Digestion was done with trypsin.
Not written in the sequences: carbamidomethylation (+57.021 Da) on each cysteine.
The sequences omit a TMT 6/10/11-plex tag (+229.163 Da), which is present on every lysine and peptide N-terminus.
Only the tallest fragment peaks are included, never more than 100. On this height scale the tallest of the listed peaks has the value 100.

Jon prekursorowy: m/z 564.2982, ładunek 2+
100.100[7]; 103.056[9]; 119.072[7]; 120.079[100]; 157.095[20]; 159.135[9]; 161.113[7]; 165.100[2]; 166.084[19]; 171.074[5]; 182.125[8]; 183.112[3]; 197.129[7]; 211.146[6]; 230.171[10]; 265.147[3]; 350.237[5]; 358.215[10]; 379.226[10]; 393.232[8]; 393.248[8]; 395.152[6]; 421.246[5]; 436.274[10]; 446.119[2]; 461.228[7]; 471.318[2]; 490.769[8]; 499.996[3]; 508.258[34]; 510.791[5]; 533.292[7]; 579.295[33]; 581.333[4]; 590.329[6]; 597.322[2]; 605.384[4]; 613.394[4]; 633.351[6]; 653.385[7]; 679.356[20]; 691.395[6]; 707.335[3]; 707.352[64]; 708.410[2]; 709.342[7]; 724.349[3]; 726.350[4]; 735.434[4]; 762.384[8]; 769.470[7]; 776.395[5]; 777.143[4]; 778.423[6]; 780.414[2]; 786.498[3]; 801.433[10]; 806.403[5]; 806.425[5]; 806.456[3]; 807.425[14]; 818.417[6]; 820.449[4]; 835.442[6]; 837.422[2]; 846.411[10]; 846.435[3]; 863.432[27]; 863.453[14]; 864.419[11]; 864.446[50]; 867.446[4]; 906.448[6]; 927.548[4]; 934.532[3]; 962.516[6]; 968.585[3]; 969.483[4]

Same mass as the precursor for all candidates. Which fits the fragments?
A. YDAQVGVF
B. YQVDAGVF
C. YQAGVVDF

A: YDAQVGVF. Matches among the b and y ions: 9 for A, 5 for B and 3 for C.

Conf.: high
Interpreted peaks: y1 166.08, y4 421.25, b1 393.23, b2 508.26, b3 579.30, b4 707.35, b5 806.43, b6 863.45, b7 962.52, b6-NH3 846.41, a4 679.36, a5 778.42, F immonium 120.08, intact tag 230.17